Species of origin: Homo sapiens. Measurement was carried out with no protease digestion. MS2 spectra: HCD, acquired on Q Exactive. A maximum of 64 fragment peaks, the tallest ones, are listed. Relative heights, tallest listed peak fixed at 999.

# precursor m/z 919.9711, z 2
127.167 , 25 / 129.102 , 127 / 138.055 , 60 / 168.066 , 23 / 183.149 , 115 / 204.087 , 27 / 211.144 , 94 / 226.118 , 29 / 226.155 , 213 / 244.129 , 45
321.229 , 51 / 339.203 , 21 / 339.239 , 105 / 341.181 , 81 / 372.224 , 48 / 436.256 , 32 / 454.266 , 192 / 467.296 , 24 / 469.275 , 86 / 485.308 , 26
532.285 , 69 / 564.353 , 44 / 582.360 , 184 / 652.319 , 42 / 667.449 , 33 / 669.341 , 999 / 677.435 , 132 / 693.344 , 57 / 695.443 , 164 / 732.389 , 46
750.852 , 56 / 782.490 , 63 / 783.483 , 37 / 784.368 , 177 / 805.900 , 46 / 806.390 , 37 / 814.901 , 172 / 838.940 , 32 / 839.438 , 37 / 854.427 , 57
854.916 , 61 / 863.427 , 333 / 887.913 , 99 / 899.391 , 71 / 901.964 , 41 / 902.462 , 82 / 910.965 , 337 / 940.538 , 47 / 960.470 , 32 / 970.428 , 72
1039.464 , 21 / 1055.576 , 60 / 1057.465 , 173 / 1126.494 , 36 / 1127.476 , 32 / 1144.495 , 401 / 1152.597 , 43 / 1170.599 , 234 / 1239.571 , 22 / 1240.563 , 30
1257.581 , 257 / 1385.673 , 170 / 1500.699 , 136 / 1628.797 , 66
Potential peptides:
1) LPKDKLSSADDHRVNSG (confidence 99%)
Formula: C76H127N25O28 | Theoretical neutral mass: 1837.9282 Da | Precursor error: -0.3 ppm | Explained intensity: 89% | Protein match: Heat shock 70 kDa protein 13 (HSPA13, P48723)
Fragment matches: 183.149 a2 | 211.144 b2 | 226.155 internal-PK | 244.129 internal-KD | 321.229 b3-H2O | 339.239 b3 | 341.181 internal-PKD | 372.224 internal-KDK | 436.256 b4-H2O | 454.266 b4 | 469.275 internal-PKDK | 485.308 internal-KDKL | 532.285 y5 | 564.353 b5-H2O | 582.360 b5 | 652.319 y6-NH3 | 667.449 a6 | 669.341 y6 | 677.435 b6-H2O | 693.344 y13++ | 695.443 b6 | 732.389 b13++ | 750.852 y14++ | 784.368 y7 | 805.900 y15-H2O++ | 806.390 y15-NH3++ | 814.901 y15++ | 838.940 b15++ | 839.438 b15++ 13C | 854.427 y16-H2O++ | 854.916 y16-NH3++ | 863.427 y16++ | 899.391 y8 | 910.965 p-H2O++ | 940.538 b9 | 970.428 y9 | 1055.576 b10 | 1057.465 y10 | 1126.494 y11-H2O | 1127.476 y11-NH3 | 1144.495 y11 | 1152.597 b11-H2O | 1170.599 b11 | 1239.571 y12-H2O | 1240.563 y12-NH3 | 1257.581 y12 | 1385.673 y13 | 1500.699 y14 | 1628.797 y15